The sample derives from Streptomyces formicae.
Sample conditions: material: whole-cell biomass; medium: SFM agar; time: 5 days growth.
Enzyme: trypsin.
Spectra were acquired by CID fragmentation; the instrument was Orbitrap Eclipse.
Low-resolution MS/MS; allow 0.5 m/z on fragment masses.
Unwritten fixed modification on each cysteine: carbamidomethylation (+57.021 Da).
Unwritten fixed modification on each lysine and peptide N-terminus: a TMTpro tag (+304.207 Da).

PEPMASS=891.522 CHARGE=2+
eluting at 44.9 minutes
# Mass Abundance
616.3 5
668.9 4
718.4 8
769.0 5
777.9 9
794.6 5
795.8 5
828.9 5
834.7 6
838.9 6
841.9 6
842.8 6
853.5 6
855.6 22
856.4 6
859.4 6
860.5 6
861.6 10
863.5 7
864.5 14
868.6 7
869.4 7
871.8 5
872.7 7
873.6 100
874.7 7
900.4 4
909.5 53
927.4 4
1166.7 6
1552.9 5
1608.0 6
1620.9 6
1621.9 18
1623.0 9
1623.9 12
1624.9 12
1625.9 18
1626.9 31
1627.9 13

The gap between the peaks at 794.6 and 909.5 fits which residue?
Observed 114.9, residue mass 115.0, matched to aspartate (D).

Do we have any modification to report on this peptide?
No modifications to list.

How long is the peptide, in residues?
11 residues in total.

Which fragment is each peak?
616.3: y6
794.6: b2
855.6: y8-H2O
873.6: y8
874.7: y8 M+1
909.5: b3
1166.7: b5
1608.0: b10

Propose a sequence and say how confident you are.
GKDQEVAVTAR (confidence 0.99)

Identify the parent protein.
Zinc carboxypeptidase (KY5_1872c, A0A291Q522), residues 470 to 480.